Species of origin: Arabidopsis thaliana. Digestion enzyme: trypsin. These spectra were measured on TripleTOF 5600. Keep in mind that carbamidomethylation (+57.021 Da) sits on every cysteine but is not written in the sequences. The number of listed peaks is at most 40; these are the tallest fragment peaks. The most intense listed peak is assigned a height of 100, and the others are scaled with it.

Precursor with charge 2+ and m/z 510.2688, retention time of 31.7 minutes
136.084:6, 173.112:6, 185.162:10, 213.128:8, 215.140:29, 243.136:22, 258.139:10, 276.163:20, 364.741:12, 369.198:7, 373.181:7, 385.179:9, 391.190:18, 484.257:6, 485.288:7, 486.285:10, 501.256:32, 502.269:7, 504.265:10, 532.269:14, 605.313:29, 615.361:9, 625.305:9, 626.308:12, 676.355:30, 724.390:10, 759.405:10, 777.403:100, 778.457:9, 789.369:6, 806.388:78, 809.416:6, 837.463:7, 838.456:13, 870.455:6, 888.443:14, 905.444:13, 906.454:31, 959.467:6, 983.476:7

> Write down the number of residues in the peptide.
9 amino acid residues.

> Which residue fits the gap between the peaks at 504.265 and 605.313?
Delta = 101.048; match: threonine (T) (residue mass 101.048).

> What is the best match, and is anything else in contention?
LETATIDEK - very strong, 99%

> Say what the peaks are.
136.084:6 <?>, 173.112:6 <?>, 185.162:10 <?>, 213.128:8 <?>, 215.140:29 <a2>, 243.136:22 <b2>, 258.139:10 <?>, 276.163:20 <y2>, 364.741:12 <?>, 369.198:7 <?>, 373.181:7 <y3-H2O>, 385.179:9 <?>, 391.190:18 <y3>, 484.257:6 <?>, 485.288:7 <?>, 486.285:10 <?>, 501.256:32 <precursor-H2O^2>, 502.269:7 <?>, 504.265:10 <y4>, 532.269:14 <?>, 605.313:29 <y5>, 615.361:9 <?>, 625.305:9 <?>, 626.308:12 <?>, 676.355:30 <y6>, 724.390:10 <?>, 759.405:10 <y7-H2O>, 777.403:100 <y7>, 778.457:9 <?>, 789.369:6 <?>, 806.388:78 <?>, 809.416:6 <?>, 837.463:7 <?>, 838.456:13 <?>, 870.455:6 <?>, 888.443:14 <y8-H2O>, 905.444:13 <?>, 906.454:31 <y8>, 959.467:6 <?>, 983.476:7 <?>

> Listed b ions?
b2.

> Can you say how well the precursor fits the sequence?
The deviation from the calculated m/z of 510.2664 is +4.7 ppm.